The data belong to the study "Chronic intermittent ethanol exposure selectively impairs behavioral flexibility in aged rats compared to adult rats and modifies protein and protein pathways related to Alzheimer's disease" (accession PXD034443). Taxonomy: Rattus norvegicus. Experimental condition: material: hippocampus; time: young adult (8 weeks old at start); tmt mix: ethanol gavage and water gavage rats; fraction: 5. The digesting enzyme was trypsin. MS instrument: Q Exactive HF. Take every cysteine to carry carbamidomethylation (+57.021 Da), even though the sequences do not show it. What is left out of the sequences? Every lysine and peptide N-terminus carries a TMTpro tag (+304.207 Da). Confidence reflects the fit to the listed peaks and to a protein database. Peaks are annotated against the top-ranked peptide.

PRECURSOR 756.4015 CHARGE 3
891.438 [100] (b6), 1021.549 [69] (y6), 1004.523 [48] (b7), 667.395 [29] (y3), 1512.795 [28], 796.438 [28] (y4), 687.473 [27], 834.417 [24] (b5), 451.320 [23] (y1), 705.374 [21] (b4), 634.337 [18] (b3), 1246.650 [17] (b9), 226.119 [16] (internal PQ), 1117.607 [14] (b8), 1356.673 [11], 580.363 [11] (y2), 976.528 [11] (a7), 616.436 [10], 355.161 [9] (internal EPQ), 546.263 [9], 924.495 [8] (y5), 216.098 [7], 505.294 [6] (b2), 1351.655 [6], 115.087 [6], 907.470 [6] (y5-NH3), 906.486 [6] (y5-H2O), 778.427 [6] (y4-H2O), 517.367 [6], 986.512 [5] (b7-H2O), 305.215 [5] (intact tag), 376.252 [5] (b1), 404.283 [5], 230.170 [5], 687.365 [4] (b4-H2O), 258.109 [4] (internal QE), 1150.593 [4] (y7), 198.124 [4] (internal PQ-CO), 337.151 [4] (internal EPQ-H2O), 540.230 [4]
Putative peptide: AEEAEGILEPQESEK (0.99)
PTMs: only the fixed ones
Chemical formula: C85[13C]14H161N19[15N]4O36
Intensity explained: 80%
Stretches of unproven order: none